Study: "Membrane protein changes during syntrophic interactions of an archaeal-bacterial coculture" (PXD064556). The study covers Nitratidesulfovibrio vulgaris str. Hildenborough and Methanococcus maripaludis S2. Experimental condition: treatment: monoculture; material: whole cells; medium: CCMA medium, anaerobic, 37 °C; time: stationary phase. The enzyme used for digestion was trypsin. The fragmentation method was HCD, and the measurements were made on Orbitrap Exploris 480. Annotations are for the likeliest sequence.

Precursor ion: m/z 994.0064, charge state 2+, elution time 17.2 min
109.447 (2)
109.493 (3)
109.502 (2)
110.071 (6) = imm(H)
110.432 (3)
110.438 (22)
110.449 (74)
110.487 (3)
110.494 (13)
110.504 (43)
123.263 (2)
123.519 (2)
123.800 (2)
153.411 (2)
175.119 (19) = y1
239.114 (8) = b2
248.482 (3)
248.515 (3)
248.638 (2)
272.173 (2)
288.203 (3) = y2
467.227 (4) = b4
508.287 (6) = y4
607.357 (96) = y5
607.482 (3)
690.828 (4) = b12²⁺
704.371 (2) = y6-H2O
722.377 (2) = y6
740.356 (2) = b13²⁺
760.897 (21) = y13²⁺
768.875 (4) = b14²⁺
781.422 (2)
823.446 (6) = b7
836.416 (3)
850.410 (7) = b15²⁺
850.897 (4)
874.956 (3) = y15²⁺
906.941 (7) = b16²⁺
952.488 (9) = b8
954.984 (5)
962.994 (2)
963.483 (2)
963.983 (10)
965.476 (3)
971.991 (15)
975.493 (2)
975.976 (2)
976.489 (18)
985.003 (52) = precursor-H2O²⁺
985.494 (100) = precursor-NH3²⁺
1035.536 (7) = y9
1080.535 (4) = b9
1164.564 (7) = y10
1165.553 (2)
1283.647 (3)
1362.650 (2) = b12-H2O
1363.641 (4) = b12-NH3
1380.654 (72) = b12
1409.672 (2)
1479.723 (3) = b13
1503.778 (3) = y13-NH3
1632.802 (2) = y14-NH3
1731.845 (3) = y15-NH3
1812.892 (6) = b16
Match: HTVESLREQGQDVGYIR (99%)
Modifications: none
Matched intensity: 64%
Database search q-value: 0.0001
Species: Methanococcus maripaludis